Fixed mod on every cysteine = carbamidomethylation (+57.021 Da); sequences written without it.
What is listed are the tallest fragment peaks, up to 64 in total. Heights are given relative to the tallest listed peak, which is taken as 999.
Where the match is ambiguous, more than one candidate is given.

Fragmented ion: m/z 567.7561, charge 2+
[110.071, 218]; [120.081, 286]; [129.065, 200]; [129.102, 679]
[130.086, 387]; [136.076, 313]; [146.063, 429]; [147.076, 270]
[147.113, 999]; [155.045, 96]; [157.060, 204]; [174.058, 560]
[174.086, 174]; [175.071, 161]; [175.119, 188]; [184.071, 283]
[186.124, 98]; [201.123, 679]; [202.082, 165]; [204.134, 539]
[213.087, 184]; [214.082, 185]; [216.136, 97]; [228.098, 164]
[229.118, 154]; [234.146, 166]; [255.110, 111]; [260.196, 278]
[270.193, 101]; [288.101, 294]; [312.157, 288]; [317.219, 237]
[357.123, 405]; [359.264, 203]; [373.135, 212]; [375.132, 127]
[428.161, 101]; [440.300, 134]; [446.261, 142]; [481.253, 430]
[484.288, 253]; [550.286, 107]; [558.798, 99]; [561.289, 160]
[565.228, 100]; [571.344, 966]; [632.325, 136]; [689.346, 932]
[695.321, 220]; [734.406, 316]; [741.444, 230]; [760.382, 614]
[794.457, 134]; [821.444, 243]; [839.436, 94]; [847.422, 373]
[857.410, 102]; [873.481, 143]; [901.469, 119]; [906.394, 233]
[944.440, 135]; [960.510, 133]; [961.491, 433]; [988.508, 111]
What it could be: {"(ac)-MNSAGADEIGK": 0.99}
Modifications: acetylation on the N-terminus
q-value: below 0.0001
Precursor neutral mass: 1133.498 Da
Order not fixed by the main ion series: none
Annotation:
y1 147.113
y2 204.134
y3 317.219
y4 446.261
y5 561.289
y6 632.325
y7 689.346
y8 760.382
y9 847.422
b1 174.058
b2 288.101
b3 375.132
y1-H2O 129.102
y1-NH3 130.086
y2-H2O 186.124
y10-NH3 944.440
b3-H2O 357.123
b4-H2O 428.161
a1 146.063
internal-GADE 373.135

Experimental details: Species in the dataset: Homo sapiens and Mus musculus. Recorded for this sample: strain: C57BL/6; material: cerebellum; genotype: wild type; extract: whole tissue lysate (8 M urea); method: Orbitrap Exploris 480. The proteins underwent trypsin digestion. Fragmentation by HCD.